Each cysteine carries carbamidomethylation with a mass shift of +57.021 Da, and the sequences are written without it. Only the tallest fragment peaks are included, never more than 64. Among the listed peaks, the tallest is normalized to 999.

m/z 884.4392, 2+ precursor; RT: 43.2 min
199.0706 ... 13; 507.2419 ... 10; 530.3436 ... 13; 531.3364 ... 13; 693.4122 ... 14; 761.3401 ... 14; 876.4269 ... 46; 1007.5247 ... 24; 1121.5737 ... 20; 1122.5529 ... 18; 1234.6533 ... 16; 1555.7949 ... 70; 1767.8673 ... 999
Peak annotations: {"530.3436": "y4", "693.4122": "y5", "761.3401": "b7", "1007.5247": "y8", "1121.5737": "y9", "1234.6533": "y10", "1555.7949": "y13", "1767.8673": "p"}
First choice: PDTGYLNGEQYNIRK (confidence 0.90)
Molecular formula: C77H118N22O26 | Calculated mass: 1766.8588 Da | Share of listed intensity explained: 92% | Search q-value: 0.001 | Termini: one end was not made by the enzyme | Residues whose order the peaks leave open: P1-D2, T3-Y5, G8-Q10, N12-K15

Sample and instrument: This sample is of Flavobacterium johnsoniae origin. Outer membrane or OMV proteins digested by FASP with trypsin; nanoLC (C18 Aurora 25 cm, 60 min gradient) on timsTOF Pro with DDA-PASEF. Proteins were digested with trypsin. Measurements were performed with timsTOF Pro as the instrument.